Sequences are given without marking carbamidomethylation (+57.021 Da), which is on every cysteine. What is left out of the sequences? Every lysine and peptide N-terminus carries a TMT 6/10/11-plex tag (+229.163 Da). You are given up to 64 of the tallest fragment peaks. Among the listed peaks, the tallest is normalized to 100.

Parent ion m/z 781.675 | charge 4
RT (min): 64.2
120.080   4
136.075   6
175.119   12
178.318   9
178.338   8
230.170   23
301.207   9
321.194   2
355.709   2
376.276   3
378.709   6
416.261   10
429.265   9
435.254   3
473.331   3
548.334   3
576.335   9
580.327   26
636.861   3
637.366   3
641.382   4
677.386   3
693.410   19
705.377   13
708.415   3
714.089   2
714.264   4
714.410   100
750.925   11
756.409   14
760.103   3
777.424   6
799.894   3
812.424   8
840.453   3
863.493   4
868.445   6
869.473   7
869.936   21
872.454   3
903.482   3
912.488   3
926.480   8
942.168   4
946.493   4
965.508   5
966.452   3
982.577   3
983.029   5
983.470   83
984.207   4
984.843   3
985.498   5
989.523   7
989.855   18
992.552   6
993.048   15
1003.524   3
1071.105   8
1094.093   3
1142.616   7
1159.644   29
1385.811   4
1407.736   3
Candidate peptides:
1) AQFEYDPAKDDLIPCKEAGIR [99%]
Calculated monoisotopic mass: 3122.6679 Da
Explained intensity: 76%
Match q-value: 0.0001
Protein: Peripheral plasma membrane protein CASK (CASK, O14936)
Residues: 619-639
Organism: Homo sapiens
Measured neutral mass: 3122.671 Da
Annotation:
120.080 → F immonium
136.075 → Y immonium
175.119 → y1
230.170 → whole tag
301.207 → b1
416.261 → y4
429.265 → b2
548.334 → a3
576.335 → b3
580.327 → y8^2
636.861 → y9^2
637.366 → y9^2 13C
641.382 → internal DPAK
677.386 → a4
693.410 → y10^2
705.377 → b4
714.410 → y15^3
750.925 → y11^2
756.409 → internal PAKDD
777.424 → parent-NH3^4
812.424 → b10^2
868.445 → b5
869.936 → b11^2
872.454 → internal PCKEAG
903.482 → b17^3
926.480 → b12^2
966.452 → b6-NH3
983.029 → b13^2
983.470 → b6
1071.105 → y15^2
1142.616 → y8-NH3
1159.644 → y8
1385.811 → y10

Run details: The specimen is from Homo sapiens. Recorded for this sample: material: cultured cells. The digest was prepared with trypsin. MS2 spectra: HCD, acquired on Orbitrap Fusion Lumos.